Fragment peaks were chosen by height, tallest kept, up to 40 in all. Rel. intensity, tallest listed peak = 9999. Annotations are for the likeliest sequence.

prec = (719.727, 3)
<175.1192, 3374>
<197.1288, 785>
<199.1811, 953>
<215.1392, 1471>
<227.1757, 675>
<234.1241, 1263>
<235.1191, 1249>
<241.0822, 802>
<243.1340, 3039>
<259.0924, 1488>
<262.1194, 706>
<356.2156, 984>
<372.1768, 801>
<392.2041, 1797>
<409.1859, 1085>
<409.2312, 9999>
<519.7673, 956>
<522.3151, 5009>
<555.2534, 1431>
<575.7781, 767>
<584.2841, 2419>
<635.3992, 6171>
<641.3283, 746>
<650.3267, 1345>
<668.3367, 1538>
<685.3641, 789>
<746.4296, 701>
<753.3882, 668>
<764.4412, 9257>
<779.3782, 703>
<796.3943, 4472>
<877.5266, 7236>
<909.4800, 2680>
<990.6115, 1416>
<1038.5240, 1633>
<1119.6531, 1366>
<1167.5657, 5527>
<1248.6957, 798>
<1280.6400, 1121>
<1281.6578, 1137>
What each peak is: y1 +R (175.1192) | y3 +PH (409.2312) | y4 +L (522.3151) | y5 +L (635.3992) | y6 +E (764.4412) | y7 +L (877.5266) | y8 +I (990.6115) | y9 +E (1119.6531) | y10 +E (1248.6957) | b5 (555.2534) | b6 +L (668.3367) | b7 +Q (796.3943) | b8 +I (909.4800) | b9 +E (1038.5240) | b9^2 (519.7673) | b10 +E (1167.5657) | b10^2 (584.2841) | b11 +I (1280.6400) | y3-NH3 (392.2041) | y6-H2O (746.4296) | b6-H2O (650.3267) | b10-NH3^2 (575.7781) | int. TL-H2O (197.1288) | int. IL-CO (199.1811) | int. TL (215.1392) | int. IL (227.1757) | int. PH (235.1191) | int. EE-H2O (241.0822) | int. IE (243.1340) | int. EE (259.0924) | int. EIL (356.2156) | int. IEE (372.1768)
Candidates:
- TNTHTLQIEEILELLPHR, 99%
PTMs: none | Calculated monoisotopic mass: 2156.1590 Da | Explained intensity: 92% | Neutral mass: 2156.159 Da | Termini: one end was not made by the enzyme | Residues the ladder does not order: T1-T5, P16-H17

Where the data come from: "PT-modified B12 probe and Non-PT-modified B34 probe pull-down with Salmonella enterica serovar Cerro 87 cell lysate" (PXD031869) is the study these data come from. Taxonomy: Salmonella enterica subsp. enterica serovar Cerro. Recorded for this sample: strain: Cerro 87; material: cell lysate pull-down; medium: LB; treatment: PT-modified DNA probe B12 pull-down. Protease for the digest: trypsin. For these measurements the instrument was Q Exactive.